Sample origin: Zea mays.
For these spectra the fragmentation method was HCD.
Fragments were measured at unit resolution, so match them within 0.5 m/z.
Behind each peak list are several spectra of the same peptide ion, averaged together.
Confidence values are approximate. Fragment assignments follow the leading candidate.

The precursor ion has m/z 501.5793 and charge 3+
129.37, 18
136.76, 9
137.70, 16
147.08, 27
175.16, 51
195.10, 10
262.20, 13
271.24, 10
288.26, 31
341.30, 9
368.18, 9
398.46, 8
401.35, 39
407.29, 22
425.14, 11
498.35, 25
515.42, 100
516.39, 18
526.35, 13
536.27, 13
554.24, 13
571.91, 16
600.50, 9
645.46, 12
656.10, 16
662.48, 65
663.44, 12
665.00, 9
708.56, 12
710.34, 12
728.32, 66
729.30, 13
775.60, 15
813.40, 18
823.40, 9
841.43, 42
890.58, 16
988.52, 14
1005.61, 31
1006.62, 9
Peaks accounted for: 515.42 is y4; 728.32 is b7; 662.48 is y5; 175.16 is y1 or b2; 841.43 is b8; 401.35 is y3; 1005.61 is y8; 288.26 is y2; 147.08 is a2; 498.35 is b5 or y4-NH3; 516.39 is y4 isotope; 656.10 is b12-H2O++ or y11-H2O++; 571.91 is y9++; 890.58 is y7; 775.60 is y6; 988.52 is b9; 729.30 is b7 isotope; 708.56 is y12++; 645.46 is y5-NH3; 663.44 is y5 isotope; 710.34 is b7-H2O; 271.24 is y2-NH3; 823.40 is b8-H2O; 1006.62 is y8 isotope; 665.00 is b12++ or y11++; 600.50 is y10++
Best match: SSEGHDDIFNLLR (prob. 0.99)
Modified residues: none; Molecular formula: C64H99N19O23; Monoisotopic mass: 1501.7161 Da; Explained intensity: 79%; Bond coverage: 10 of 12